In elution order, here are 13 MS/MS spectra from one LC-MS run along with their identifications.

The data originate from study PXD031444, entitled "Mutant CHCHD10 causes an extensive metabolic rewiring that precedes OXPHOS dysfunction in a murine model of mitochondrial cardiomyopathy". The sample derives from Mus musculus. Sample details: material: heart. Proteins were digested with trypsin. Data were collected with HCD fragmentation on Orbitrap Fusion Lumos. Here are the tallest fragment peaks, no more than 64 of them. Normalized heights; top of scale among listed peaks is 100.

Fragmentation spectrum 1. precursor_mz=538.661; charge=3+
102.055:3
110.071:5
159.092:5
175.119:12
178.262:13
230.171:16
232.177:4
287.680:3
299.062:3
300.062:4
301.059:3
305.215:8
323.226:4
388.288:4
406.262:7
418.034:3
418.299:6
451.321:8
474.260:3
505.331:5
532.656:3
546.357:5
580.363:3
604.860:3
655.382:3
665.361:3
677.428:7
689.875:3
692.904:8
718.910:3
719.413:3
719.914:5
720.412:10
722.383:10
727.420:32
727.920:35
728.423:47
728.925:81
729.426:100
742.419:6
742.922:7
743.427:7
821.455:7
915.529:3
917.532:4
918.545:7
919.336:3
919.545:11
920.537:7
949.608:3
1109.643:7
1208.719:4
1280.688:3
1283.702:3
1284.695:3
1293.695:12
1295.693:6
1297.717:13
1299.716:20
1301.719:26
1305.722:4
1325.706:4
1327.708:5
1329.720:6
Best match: (tmtpro)-TVC(cam)GVVSK(tmtpro)R
Conf.: probable
PTMs: a TMTpro tag on the N-terminus, carbamidomethylation on C3 and a TMTpro tag on K8 | Matched intensity: 12% | Protein match: Hexokinase-1 (Hk1, P17710) | Position in protein: 877-885 | Neutral mass: 1612.961 Da | Stretches of unproven order: V6-K8
Marked peaks: 175.12 -> y1, 949.61 -> y6, 1109.64 -> y7, 1208.72 -> y8, 604.86 -> y8²⁺, 406.26 -> b1, 505.33 -> b2, 665.36 -> b3, 722.38 -> b4, 821.46 -> b5, 677.43 -> y3-NH3, 532.66 -> parent-H2O³⁺, 305.22 -> intact tag

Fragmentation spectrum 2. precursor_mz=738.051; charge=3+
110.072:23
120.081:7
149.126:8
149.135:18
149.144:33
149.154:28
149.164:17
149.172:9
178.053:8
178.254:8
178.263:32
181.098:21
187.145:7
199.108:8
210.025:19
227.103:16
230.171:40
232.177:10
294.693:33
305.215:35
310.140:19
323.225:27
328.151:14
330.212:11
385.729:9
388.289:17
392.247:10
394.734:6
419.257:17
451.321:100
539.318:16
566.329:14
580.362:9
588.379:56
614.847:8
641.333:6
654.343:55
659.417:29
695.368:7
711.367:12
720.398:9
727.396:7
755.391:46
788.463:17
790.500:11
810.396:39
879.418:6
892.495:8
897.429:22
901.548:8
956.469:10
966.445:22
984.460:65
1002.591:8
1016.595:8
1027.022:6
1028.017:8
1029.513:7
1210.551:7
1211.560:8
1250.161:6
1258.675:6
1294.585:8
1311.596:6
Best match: (tmtpro)-NFEDSSPETLEAHK(tmtpro)
Conf.: secure
PTMs: a TMTpro tag on the N-terminus and a TMTpro tag on K14 | Matched intensity: 55% | Protein match: Importin-11 (Ipo11, Q8K2V6) | Position in protein: 338-351 | Neutral mass: 2211.131 Da | Stretches of unproven order: P7-E8
Marked peaks: 451.32 -> y1, 588.38 -> y2, 294.69 -> y2²⁺, 659.42 -> y3, 330.21 -> y3²⁺, 788.46 -> y4, 394.73 -> y4²⁺, 901.55 -> y5, 1002.59 -> y6, 614.85 -> y8²⁺, 419.26 -> b1, 566.33 -> b2, 695.37 -> b3, 810.40 -> b4, 897.43 -> b5, 984.46 -> b6, 1210.55 -> b8, 1311.60 -> b9, 385.73 -> y4-H2O²⁺, 879.42 -> b5-H2O, 966.45 -> b6-H2O, 1294.59 -> b9-NH3, 956.47 -> a6, 199.11 -> int(PE-CO), 227.10 -> int(PE), 310.14 -> int(PET-H2O), 328.15 -> int(PET), 110.07 -> imm. H, 120.08 -> imm. F, 305.22 -> intact tag, 1211.56 -> b8 M+1

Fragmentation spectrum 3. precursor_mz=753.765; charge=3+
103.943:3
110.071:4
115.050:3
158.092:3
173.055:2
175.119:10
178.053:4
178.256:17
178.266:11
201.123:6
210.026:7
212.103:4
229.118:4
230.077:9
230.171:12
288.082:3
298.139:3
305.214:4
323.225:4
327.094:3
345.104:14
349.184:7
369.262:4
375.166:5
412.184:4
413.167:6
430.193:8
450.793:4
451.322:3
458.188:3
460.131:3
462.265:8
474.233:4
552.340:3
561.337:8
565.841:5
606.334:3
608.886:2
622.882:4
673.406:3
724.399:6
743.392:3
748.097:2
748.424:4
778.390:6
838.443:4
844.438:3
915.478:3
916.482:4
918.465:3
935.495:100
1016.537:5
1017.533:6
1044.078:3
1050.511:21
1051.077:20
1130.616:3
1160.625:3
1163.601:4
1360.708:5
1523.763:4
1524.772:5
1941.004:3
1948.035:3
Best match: (tmtpro)-K(tmtpro)YTEITATHFQGVR
Conf.: probable
PTMs: a TMTpro tag on the N-terminus and a TMTpro tag on K1 | Matched intensity: 14% | Protein match: Glycogen debranching enzyme (Agl, F8VPN4) | Position in protein: 511-524 | Neutral mass: 2258.273 Da | Stretches of unproven order: T3-E4, F10-V13
Marked peaks: 175.12 -> y1, 606.33 -> y5, 743.39 -> y6, 844.44 -> y7, 915.48 -> y8, 1016.54 -> y9, 369.26 -> b1²⁺, 450.79 -> b2²⁺, 565.84 -> b4²⁺, 158.09 -> y1-NH3, 748.10 -> parent-NH3³⁺, 110.07 -> imm. H, 305.21 -> intact tag, 1017.53 -> y9 M+1

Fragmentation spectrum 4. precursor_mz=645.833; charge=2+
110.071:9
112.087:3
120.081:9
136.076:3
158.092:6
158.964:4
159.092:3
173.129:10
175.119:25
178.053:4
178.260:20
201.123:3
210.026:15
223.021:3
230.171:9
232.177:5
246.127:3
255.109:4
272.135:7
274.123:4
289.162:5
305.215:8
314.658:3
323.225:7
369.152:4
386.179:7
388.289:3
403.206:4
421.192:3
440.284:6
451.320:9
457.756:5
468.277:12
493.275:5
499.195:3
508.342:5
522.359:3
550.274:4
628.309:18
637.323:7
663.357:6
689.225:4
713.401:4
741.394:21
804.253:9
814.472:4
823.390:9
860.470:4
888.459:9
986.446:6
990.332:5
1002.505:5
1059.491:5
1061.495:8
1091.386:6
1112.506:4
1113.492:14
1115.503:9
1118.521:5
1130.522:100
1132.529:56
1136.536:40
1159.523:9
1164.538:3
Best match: (tmtpro)-YC(cam)LFNNR
Conf.: secure
PTMs: a TMTpro tag on the N-terminus and carbamidomethylation on C2 | Matched intensity: 30% | Protein match: GTPase IMAP family member 4 (Gimap4, Q99JY3) | Position in protein: 186-192 | Neutral mass: 1289.651 Da | Stretches of unproven order: none
Marked peaks: 175.12 -> y1, 289.16 -> y2, 403.21 -> y3, 550.27 -> y4, 663.36 -> y5, 823.39 -> y6, 468.28 -> b1, 628.31 -> b2, 741.39 -> b3, 888.46 -> b4, 1002.51 -> b5, 158.09 -> y1-NH3, 272.14 -> y2-NH3, 386.18 -> y3-NH3, 440.28 -> a1, 713.40 -> a3, 860.47 -> a4, 637.32 -> parent-NH3²⁺, 421.19 -> int(C(cam)LF), 112.09 -> imm. R-NH3, 120.08 -> imm. F, 136.08 -> imm. Y, 305.22 -> intact tag

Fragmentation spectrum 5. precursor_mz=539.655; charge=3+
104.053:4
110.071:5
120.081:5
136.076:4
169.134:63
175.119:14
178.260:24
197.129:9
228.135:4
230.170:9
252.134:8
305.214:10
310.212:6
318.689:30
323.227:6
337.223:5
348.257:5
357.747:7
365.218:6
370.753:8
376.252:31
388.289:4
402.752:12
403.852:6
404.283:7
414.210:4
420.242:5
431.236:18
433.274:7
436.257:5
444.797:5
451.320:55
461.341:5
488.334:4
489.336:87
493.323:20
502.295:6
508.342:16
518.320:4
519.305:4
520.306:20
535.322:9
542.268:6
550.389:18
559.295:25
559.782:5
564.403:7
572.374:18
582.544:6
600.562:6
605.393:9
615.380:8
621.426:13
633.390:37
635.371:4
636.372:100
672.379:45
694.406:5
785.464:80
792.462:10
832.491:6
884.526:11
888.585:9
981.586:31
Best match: (tmtpro)-ALM(ox)PVLLQGQAR
Conf.: secure
PTMs: a TMTpro tag on the N-terminus and oxidation on M3 | Matched intensity: 57% | Protein match: Phosphatidylserine lipase ABHD16A (Abhd16a, Q9Z1Q2) | Position in protein: 232-243 | Neutral mass: 1615.943 Da | Stretches of unproven order: G9-A11
Marked peaks: 175.12 -> y1, 431.24 -> y4, 559.30 -> y5, 672.38 -> y6, 785.46 -> y7, 884.53 -> y8, 981.59 -> y9, 376.25 -> b1, 489.34 -> b2, 636.37 -> b3, 832.49 -> b5, 414.21 -> y4-NH3, 542.27 -> y5-NH3, 572.37 -> b3-CH4SO, 348.26 -> a1, 461.34 -> a2, 518.32 -> parent-CH4SO³⁺, 169.13 -> int(PV-CO), 197.13 -> int(PV), 310.21 -> int(PVL), 104.05 -> imm. M, 305.21 -> intact tag

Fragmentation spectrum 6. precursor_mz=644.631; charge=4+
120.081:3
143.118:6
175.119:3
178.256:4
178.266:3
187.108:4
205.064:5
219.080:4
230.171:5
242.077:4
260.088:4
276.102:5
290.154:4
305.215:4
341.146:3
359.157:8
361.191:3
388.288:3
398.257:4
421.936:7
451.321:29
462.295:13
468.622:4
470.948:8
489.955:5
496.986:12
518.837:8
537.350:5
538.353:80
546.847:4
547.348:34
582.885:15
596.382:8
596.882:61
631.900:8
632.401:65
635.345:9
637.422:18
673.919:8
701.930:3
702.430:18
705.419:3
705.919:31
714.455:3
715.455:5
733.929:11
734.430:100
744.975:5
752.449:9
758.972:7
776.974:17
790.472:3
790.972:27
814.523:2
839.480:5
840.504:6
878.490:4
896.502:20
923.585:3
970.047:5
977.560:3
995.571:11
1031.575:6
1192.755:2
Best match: (tmtpro)-K(tmtpro)ADIGVAM(ox)GIVGSDVSK(tmtpro)
Conf.: secure
PTMs: a TMTpro tag on the N-terminus, a TMTpro tag on K1, oxidation on M8 and a TMTpro tag on K17 | Matched intensity: 72% | Protein match: Sodium/potassium-transporting ATPase subunit alpha-1 (Atp1a1, Q8VDN2) | Position in protein: 727-743 | Neutral mass: 2574.495 Da | Stretches of unproven order: K1-D3
Marked peaks: 451.32 -> y1, 538.35 -> y2, 637.42 -> y3, 752.45 -> y4, 839.48 -> y5, 896.50 -> y6, 995.57 -> y7, 923.59 -> b3, 462.30 -> b3²⁺, 518.84 -> b4²⁺, 547.35 -> b5²⁺, 1192.76 -> b6, 596.88 -> b6²⁺, 632.40 -> b7²⁺, 705.92 -> b8²⁺, 734.43 -> b9²⁺, 790.97 -> b10²⁺, 840.50 -> b11²⁺, 970.05 -> b14²⁺, 878.49 -> y6-H2O, 977.56 -> y7-H2O, 187.11 -> int(VS), 205.06 -> int(M(ox)G), 219.08 -> int(AM(ox)), 242.08 -> int(GSD-H2O), 260.09 -> int(GSD), 276.10 -> int(AM(ox)G), 359.16 -> int(VGSD), 305.22 -> intact tag

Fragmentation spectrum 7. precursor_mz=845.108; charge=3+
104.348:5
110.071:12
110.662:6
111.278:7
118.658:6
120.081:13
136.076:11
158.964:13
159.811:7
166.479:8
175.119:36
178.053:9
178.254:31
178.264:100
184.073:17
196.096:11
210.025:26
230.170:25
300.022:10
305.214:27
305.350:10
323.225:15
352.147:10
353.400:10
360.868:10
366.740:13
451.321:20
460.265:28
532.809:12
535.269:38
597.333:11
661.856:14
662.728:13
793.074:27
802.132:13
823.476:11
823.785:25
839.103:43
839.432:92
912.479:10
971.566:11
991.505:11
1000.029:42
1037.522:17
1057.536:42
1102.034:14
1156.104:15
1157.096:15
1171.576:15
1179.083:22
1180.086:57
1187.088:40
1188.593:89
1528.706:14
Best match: (tmtpro)-DDIFSSLEEEGK(tmtpro)DRER
Conf.: probable
PTMs: a TMTpro tag on the N-terminus and a TMTpro tag on K12 | Matched intensity: 41% | Protein match: Emerin (Emd, O08579) | Position in protein: 137-152 | Neutral mass: 2532.302 Da | Stretches of unproven order: I3-E8, G11-D13, R14-E15
Marked peaks: 175.12 -> y1, 460.27 -> y3, 532.81 -> y6²⁺, 597.33 -> y7²⁺, 661.86 -> y8²⁺, 1000.03 -> y14²⁺, 1057.54 -> y15²⁺, 535.27 -> b2, 1037.52 -> b13²⁺, 1180.09 -> b15²⁺, 991.51 -> y14-NH3²⁺, 1171.58 -> b15-NH3²⁺, 839.10 -> parent-H2O³⁺, 839.43 -> parent-NH3³⁺, 120.08 -> imm. F, 305.21 -> intact tag

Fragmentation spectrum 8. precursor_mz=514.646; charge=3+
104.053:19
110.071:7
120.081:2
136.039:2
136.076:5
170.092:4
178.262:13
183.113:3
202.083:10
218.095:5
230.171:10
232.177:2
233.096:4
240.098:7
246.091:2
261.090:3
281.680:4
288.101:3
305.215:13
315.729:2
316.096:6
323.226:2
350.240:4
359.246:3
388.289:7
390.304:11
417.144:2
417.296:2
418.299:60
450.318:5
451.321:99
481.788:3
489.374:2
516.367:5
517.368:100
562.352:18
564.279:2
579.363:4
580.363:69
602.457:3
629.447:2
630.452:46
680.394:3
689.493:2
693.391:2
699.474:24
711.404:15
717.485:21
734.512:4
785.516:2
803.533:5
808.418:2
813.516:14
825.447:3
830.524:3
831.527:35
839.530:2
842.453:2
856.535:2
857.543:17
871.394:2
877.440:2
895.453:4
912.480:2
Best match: (tmtpro)-IVLSNMEK(tmtpro)
Conf.: secure
PTMs: a TMTpro tag on the N-terminus and a TMTpro tag on K8 | Matched intensity: 81% | Protein match: Inositol monophosphatase 1 (Impa1, O55023) | Position in protein: 174-181 | Neutral mass: 1540.916 Da | Stretches of unproven order: none
Marked peaks: 451.32 -> y1, 580.36 -> y2, 711.40 -> y3, 825.45 -> y4, 912.48 -> y5, 418.30 -> b1, 517.37 -> b2, 630.45 -> b3, 717.49 -> b4, 831.53 -> b5, 562.35 -> y2-H2O, 281.68 -> y2-H2O²⁺, 693.39 -> y3-H2O, 808.42 -> y4-NH3, 895.45 -> y5-NH3, 699.47 -> b4-H2O, 813.52 -> b5-H2O, 390.30 -> a1, 489.37 -> a2, 602.46 -> a3, 689.49 -> a4, 803.53 -> a5, 202.08 -> int(SN), 218.10 -> int(NM-CO), 233.10 -> int(ME-CO), 246.09 -> int(NM), 261.09 -> int(ME), 104.05 -> imm. M, 305.22 -> intact tag

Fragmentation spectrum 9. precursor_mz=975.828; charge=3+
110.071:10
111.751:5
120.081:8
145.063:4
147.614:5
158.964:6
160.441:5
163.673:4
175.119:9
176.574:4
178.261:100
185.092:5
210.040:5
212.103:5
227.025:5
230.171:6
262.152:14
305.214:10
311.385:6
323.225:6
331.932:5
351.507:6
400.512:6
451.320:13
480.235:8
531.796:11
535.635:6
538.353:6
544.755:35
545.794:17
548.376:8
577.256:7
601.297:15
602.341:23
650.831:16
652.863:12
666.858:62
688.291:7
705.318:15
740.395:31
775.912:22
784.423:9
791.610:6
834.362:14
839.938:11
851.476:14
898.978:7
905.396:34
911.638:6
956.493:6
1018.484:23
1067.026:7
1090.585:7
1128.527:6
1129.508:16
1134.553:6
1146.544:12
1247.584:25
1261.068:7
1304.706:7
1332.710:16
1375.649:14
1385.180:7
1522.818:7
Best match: (tmtpro)-QRETEAALEFAQTQLAEQGEESR
Conf.: secure
PTMs: a TMTpro tag on the N-terminus | Matched intensity: 49% | Protein match: Glucose-induced degradation protein 8 homolog (Gid8, Q9D7M1) | Position in protein: 115-137 | Neutral mass: 2924.462 Da | Stretches of unproven order: Q1-A7, G19-E21
Marked peaks: 175.12 -> y1, 262.15 -> y2, 577.26 -> y5, 705.32 -> y6, 834.36 -> y7, 905.40 -> y8, 1018.48 -> y9, 1146.54 -> y10, 1247.58 -> y11, 1375.65 -> y12, 1090.59 -> b7, 545.79 -> b7²⁺, 602.34 -> b8²⁺, 1332.71 -> b9, 666.86 -> b9²⁺, 740.40 -> b10²⁺, 775.91 -> b11²⁺, 839.94 -> b12²⁺, 688.29 -> y6-NH3, 1128.53 -> y10-H2O, 1129.51 -> y10-NH3, 120.08 -> imm. F, 305.21 -> intact tag

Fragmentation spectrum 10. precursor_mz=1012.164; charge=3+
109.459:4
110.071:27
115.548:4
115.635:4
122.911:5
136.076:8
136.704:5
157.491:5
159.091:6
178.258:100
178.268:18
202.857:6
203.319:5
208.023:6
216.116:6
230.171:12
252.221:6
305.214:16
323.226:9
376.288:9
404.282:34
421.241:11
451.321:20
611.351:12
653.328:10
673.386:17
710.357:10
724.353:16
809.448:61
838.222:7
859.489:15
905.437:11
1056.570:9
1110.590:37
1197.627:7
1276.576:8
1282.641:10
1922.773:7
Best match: (tmtpro)-VGPDSVQC(cam)YHFGWSPGFPTC(cam)K(tmtpro)
Conf.: probable
PTMs: a TMTpro tag on the N-terminus, carbamidomethylation on C8, carbamidomethylation on C20 and a TMTpro tag on K21 | Matched intensity: 51% | Protein match: Complement factor H (Cfh, P06909) | Position in protein: 603-623 | Neutral mass: 3033.470 Da | Stretches of unproven order: G2-D4, S5-V6, Q7-H10, F11-W13, P15-F17, P18-T19
Marked peaks: 451.32 -> y1, 611.35 -> y2, 809.45 -> y4, 1110.59 -> y7, 1197.63 -> y8, 404.28 -> b1, 673.39 -> b4, 859.49 -> b6, 724.35 -> b10²⁺, 376.29 -> a1, 110.07 -> imm. H, 136.08 -> imm. Y, 159.09 -> imm. W, 305.21 -> intact tag

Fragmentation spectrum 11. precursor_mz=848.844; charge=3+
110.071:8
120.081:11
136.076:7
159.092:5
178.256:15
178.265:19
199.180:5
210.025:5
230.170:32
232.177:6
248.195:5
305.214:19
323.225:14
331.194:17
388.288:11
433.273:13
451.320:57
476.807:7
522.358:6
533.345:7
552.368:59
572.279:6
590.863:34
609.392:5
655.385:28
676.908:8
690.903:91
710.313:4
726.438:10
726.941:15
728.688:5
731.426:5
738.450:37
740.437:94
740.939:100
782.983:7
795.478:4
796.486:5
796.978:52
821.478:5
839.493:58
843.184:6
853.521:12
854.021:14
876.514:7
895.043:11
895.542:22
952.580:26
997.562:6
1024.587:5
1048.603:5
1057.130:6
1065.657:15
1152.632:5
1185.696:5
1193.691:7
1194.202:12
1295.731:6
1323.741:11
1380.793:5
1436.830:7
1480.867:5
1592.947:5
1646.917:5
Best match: (tmtpro)-QSK(tmtpro)IDEAVLITWTK(tmtpro)
Conf.: secure
PTMs: a TMTpro tag on the N-terminus, a TMTpro tag on K3 and a TMTpro tag on K14 | Matched intensity: 70% | Protein match: Hexokinase-1 (Hk1, P17710) | Position in protein: 216-229 | Neutral mass: 2543.510 Da | Stretches of unproven order: S2-K3
Marked peaks: 451.32 -> y1, 552.37 -> y2, 738.45 -> y3, 839.49 -> y4, 952.58 -> y5, 1065.66 -> y6, 433.27 -> b1, 476.81 -> b3²⁺, 533.35 -> b4²⁺, 590.86 -> b5²⁺, 655.39 -> b6²⁺, 1380.79 -> b7, 690.90 -> b7²⁺, 740.44 -> b8²⁺, 1592.95 -> b9, 796.98 -> b9²⁺, 853.52 -> b10²⁺, 821.48 -> y4-H2O, 731.43 -> b8-H2O²⁺, 895.04 -> b11-H2O²⁺, 159.09 -> imm. W, 305.21 -> intact tag, 740.94 -> b8²⁺ M+1, 854.02 -> b10²⁺ M+1, 895.54 -> b11-H2O²⁺ M+1

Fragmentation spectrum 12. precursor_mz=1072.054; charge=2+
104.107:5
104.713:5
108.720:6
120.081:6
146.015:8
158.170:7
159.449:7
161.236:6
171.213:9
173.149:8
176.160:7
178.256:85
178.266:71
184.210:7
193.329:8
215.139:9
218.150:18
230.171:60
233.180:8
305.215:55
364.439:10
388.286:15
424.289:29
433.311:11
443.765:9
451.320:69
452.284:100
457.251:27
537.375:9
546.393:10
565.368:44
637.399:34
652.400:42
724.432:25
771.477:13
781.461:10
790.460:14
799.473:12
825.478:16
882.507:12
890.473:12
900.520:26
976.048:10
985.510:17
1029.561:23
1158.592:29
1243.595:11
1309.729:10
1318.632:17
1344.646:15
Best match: (tmtpro)-FLSFTEEC(cam)TSWK(tmtpro)
Conf.: secure
PTMs: a TMTpro tag on the N-terminus, carbamidomethylation on C8 and a TMTpro tag on K12 | Matched intensity: 58% | Protein match: von Willebrand factor A domain-containing protein 8 (Vwa8, Q8CC88) | Position in protein: 1093-1104 | Neutral mass: 2142.093 Da | Stretches of unproven order: none
Marked peaks: 451.32 -> y1, 637.40 -> y2, 724.43 -> y3, 825.48 -> y4, 985.51 -> y5, 1243.60 -> y7, 1344.65 -> y8, 452.28 -> b1, 565.37 -> b2, 652.40 -> b3, 799.47 -> b4, 900.52 -> b5, 1029.56 -> b6, 1158.59 -> b7, 1318.63 -> b8, 433.31 -> y1-H2O, 781.46 -> b4-H2O, 882.51 -> b5-H2O, 424.29 -> a1, 537.38 -> a2, 771.48 -> a4, 120.08 -> imm. F, 305.22 -> intact tag

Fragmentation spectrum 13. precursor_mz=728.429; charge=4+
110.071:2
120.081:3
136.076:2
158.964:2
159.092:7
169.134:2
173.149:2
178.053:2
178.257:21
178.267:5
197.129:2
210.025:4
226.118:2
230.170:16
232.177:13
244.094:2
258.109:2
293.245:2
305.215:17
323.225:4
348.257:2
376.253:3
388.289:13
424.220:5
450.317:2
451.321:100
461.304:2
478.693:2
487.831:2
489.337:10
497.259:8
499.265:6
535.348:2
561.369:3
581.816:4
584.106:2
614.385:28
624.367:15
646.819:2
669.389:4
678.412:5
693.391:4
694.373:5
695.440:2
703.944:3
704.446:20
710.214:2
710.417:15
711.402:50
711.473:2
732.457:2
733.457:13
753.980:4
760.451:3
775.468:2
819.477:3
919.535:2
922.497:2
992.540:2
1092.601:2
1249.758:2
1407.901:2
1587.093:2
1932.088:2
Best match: (tmtpro)-ALPFWNEEIVPQIK(tmtpro)EGK(tmtpro)
Conf.: secure
PTMs: a TMTpro tag on the N-terminus, a TMTpro tag on K14 and a TMTpro tag on K17 | Matched intensity: 39% | Protein match: Phosphoglycerate mutase 1 (Pgam1, Q9DBJ1) | Position in protein: 163-179 | Neutral mass: 2909.687 Da | Stretches of unproven order: P3-F4, N6-I9, P11-I13, K14-G16
Marked peaks: 451.32 -> y1, 535.35 -> y4²⁺, 704.45 -> y7²⁺, 753.98 -> y8²⁺, 376.25 -> b1, 489.34 -> b2, 733.46 -> b4, 919.54 -> b5, 695.44 -> y7-H2O²⁺, 348.26 -> a1, 732.46 -> int(IK(tmtpro)EG), 120.08 -> imm. F, 159.09 -> imm. W, 305.22 -> intact tag